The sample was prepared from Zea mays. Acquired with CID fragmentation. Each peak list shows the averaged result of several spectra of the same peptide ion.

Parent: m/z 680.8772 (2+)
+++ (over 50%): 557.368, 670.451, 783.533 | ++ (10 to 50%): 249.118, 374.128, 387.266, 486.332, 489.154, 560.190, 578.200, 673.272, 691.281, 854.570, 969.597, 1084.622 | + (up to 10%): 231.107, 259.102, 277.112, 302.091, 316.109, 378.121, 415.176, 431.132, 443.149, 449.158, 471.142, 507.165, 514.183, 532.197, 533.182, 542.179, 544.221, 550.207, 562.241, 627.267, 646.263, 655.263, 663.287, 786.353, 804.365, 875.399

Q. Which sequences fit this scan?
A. EFDDALLAVVIR (0.99)

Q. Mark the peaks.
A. 670.451 (y6), 557.368 (y5), 783.533 (y7), 1084.622 (y10), 489.154 (b4-H2O), 854.570 (y8), 560.190 (b5-H2O), 486.332 (y4), 969.597 (y9), 578.200 (b5), 387.266 (y3), 249.118 (a2), 673.272 (b6-H2O), 691.281 (b6), 374.128 (b3-H2O), 507.165 (b4), 786.353 (b7-H2O), 550.207 (a5), 415.176 (int. DDAL), 259.102 (b2-H2O), 302.091 (int. DDA), 663.287 (a6), 449.158 (int. FDDA), 378.121 (int. FDD), 875.399 (b8), 277.112 (b2), 804.365 (b7)

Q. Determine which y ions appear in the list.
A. y3, y4, y5, y6, y7, y8, y9 and y10.